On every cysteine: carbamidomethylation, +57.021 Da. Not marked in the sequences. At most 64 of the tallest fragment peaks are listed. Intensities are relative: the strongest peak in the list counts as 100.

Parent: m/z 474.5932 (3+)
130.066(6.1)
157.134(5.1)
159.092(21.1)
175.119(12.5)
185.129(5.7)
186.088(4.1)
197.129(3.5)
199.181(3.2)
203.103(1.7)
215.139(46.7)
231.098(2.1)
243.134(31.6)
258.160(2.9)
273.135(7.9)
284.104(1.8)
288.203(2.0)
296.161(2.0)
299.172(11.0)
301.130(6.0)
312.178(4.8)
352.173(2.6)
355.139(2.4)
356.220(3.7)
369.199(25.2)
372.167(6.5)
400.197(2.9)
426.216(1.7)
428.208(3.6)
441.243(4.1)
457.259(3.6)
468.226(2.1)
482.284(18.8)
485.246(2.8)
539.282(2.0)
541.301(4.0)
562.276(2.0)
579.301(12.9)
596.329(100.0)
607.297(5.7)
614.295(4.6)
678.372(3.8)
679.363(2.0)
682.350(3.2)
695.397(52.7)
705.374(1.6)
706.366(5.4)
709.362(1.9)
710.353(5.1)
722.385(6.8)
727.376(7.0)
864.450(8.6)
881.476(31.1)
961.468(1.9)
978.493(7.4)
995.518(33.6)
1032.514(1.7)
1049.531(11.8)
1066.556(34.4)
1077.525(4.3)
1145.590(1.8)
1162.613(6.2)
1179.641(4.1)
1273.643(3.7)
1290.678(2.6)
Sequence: LEIANWVNLGHR - 0.99
Formula: C64H100N20O17
Mass error: +0.2 ppm
Intensity explained: 86%
Bonds covered: 10 of 11
Matched peaks: 157.134: int(IA-CO) | 159.092: Imm-W | 175.119: y1 | 185.129: int(IA) | 186.088: int(AN) | 215.139: a2 | 243.134: b2 | 273.135: int(NW-CO) | 299.172: int(IAN) | 301.130: int(NW) | 312.178: y2 | 352.173: y3-NH3 | 356.220: b3 | 369.199: y3 | 372.167: int(ANW) | 400.197: int(NWV) | 441.243: y7^2+ | 482.284: y4 | 541.301: b5 | 579.301: y5-NH3 | 596.329: y5 | 678.372: y6-NH3 | 695.397: y6 | 709.362: b6-H2O | 710.353: b6-NH3 | 727.376: b6 | 864.450: y7-NH3 | 881.476: y7 | 978.493: y8-NH3 | 995.518: y8 | 1049.531: y9-NH3 | 1066.556: y9 | 1162.613: y10-NH3 | 1179.641: y10 | 1290.678: y11-H2O

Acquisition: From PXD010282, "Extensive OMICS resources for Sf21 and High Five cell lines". Species listed for the study: Spodoptera frugiperda and Trichoplusia ni. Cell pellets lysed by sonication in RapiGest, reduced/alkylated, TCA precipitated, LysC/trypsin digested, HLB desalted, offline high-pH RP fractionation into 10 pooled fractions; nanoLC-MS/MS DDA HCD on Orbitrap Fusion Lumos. Sample conditions: strain: High Five; material: cells; extract: tryptic peptides, high pH reversed-phase prefractionated; method: MaxQuant Andromeda peak list, HCD FTMS. Enzyme: trypsin. Fragment peaks have been charge-reduced to 1+ wherever their charge could be determined.